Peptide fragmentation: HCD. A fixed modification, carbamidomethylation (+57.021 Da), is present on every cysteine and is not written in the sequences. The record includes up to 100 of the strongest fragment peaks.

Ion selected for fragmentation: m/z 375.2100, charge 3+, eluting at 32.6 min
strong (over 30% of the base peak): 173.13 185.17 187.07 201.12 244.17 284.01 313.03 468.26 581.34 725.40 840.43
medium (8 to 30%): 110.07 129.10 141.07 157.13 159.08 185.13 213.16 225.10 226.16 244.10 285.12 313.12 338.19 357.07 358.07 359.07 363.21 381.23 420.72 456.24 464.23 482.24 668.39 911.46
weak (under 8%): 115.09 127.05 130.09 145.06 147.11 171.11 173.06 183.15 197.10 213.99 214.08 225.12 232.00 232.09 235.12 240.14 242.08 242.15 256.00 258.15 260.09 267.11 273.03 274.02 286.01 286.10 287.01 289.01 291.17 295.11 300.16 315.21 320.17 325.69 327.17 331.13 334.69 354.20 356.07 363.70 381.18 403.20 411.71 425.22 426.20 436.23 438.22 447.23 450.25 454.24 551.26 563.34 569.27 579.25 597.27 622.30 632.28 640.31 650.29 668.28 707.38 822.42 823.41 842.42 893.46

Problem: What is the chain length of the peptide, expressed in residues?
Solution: A total of 11 residues.

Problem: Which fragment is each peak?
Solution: y1+ +K 147.11 | y2+ +P 244.17 | y3+ +H 381.23 | y4+ +S 468.26 | y5+ +L 581.34 | y5++ 291.17 | y6++ +S 334.69 | y7+ +G 725.40 | y7++ 363.21 | y8+ +D 840.43 | y8++ 420.72 | y9+ +A 911.46 | y9++ 456.24 | b2+ +VI 213.16 | y1-H2O+ 129.10 | y1-NH3+ 130.09 | y2-H2O+ 226.16 | y4-H2O+ 450.25 | y5-H2O+ 563.34 | y6-H2O++ 325.69 | y7-H2O+ 707.38 | y7-H2O++ 354.20 | y8-H2O+ 822.42 | y8-H2O++ 411.71 | y9-H2O+ 893.46 | y9-H2O++ 447.23 | a2+ 185.17 | int GS-H2O 127.05 | int GS 145.06 | int IA-CO 157.13 | int AD-CO 159.08 | int DG 173.06 | int SL-CO 173.13 | int IA 185.13 | int AD 187.07 | int SH-CO 197.10 | int SL 201.12 | int SH 225.10 | int HP 235.12 | int GSL-H2O 240.14 | int DGS-H2O 242.08 | int ADG 244.10 | int GSL 258.15 | int DGS 260.09 | int IAD 300.16 | int LSH-H2O 320.17 | int ADGS 331.13 | int LSH 338.19 | int SLSH 425.22 | imm(H) 110.07

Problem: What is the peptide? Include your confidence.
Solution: VIADGSLSHPK
Conf.: 99%

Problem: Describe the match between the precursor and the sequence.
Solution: The theoretical m/z is 375.2084, which gives an error of +4.3 ppm.